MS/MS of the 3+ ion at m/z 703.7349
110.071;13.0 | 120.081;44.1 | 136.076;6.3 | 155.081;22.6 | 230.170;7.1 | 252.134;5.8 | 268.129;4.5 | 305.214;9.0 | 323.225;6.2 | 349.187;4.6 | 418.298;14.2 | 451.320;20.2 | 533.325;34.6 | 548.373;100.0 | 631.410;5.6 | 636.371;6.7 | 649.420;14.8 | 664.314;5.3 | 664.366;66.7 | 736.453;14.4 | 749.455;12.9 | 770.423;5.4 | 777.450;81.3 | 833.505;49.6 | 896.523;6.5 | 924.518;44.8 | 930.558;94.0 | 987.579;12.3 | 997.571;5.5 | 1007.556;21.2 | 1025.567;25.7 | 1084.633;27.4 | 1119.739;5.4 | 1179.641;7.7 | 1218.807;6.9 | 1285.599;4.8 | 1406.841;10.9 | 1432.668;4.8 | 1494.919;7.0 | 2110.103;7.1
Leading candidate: [TMTpro]-IDMIFTPGPPSTPK[TMTpro] (very strong, 99%)
Molecular formula: C85[13C]14H159N17[15N]4O26S
Bond coverage: 13 of 13
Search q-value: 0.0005
From protein: Potassium voltage-gated channel subfamily KQT member 3 (Kcnq3, O88944)
Location: 569-582
Taxon: Rattus norvegicus
Measured neutral mass: 2108.183 Da
Stretches of unproven order: none
Fragment ions: 120.081 F immonium, 155.081 int PG, 252.134 int PGP, 305.214 tag ion, 349.187 int PGPP, 418.298 b1+, 451.320 y1+, 533.325 b2+, 548.373 y2+, 631.410 y3-H2O+, 636.371 a3+, 649.420 y3+, 664.366 b3+, 736.453 y4+, 749.455 a4+, 777.450 b4+, 833.505 y5+, 896.523 a5+, 924.518 b5+, 930.558 y6+, 987.579 y7+, 997.571 a6+, 1007.556 b6-H2O+, 1025.567 b6+, 1084.633 y8+, 1179.641 b8+

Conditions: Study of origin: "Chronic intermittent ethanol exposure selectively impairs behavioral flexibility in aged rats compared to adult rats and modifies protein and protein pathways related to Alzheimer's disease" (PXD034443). The sample was sourced from Rattus norvegicus. Conditions of this sample: material: hippocampus; time: aged (70 weeks old at start); tmt mix: ethanol gavage and water gavage rats; fraction: 5. Protein cleavage by trypsin. MS used: Q Exactive HF.